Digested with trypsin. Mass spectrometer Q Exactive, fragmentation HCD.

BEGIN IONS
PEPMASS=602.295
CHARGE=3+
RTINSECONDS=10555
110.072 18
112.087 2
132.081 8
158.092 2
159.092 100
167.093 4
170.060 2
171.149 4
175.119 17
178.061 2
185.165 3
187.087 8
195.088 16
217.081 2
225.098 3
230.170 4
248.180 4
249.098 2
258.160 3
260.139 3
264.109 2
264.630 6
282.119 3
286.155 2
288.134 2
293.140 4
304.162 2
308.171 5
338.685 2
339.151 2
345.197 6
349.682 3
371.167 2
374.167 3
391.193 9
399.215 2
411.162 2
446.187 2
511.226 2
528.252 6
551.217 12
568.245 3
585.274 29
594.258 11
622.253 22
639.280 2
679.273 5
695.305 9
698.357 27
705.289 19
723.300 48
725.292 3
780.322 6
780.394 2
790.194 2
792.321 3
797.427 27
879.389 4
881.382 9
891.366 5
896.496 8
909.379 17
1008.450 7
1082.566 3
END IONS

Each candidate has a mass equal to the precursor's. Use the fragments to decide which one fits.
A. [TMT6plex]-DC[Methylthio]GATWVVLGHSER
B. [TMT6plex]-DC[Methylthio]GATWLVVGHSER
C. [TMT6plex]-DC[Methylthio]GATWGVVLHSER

Select A ([TMT6plex]-DC[Methylthio]GATWVVLGHSER). Ion matches (b and y): 19 for A, 14 for B and 12 for C.

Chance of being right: 0.99
Interpreted peaks:
110.072 H immonium
112.087 R-NH3 immonium
158.092 y1-NH3
159.092 W immonium
167.093 internal GH-CO
175.119 y1
195.088 internal GH
217.081 internal SE
225.098 internal HS
230.170 cleaved tag
258.160 internal WV-CO
260.139 internal TW-CO
264.109 internal GHS-H2O
264.630 y4++
282.119 internal GHS
286.155 internal WV
288.134 internal TW
293.140 y5++
304.162 y2
308.171 internal LGH
345.197 b1
349.682 y6++
374.167 y3-NH3
391.193 y3
399.215 y7++
411.162 internal GHSE
511.226 y4-NH3
528.252 y4
551.217 b3
568.245 y5-NH3
585.274 y5
594.258 a4
622.253 b4
695.305 a5
698.357 y6
705.289 b5-H2O
723.300 b5
780.394 y7-NH3
797.427 y7
881.382 a6
891.366 b6-H2O
896.496 y8
909.379 b6
1008.450 b7
1082.566 y9